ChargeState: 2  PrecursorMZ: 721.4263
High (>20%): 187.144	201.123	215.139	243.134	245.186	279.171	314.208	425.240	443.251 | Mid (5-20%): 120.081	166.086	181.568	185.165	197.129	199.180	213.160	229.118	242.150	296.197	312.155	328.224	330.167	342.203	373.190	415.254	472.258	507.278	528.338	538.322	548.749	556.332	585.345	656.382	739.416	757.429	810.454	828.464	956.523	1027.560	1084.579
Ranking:
1. VLMQLATAQAGIIL (prob. 0.99)
Elemental formula: C65H116N16O18S
Explained intensity: 19%
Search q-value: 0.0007
Ion assignments: [(185.165, "a(2)"), (213.160, "b(2)"), (245.186, "y(2)"), (472.258, "b(4)"), (585.345, "b(5)"), (656.382, "b(6)"), (739.416, "b(7)-H2O"), (757.429, "b(7)"), (810.454, "b(8)-H2O"), (828.464, "b(8)"), (956.523, "b(9)"), (1027.560, "b(10)"), (1084.579, "b(11)")]

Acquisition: Taxon: Homo sapiens. Digestion: chymotrypsin. Instrument used: Orbitrap Eclipse. Fragmentation used: HCD.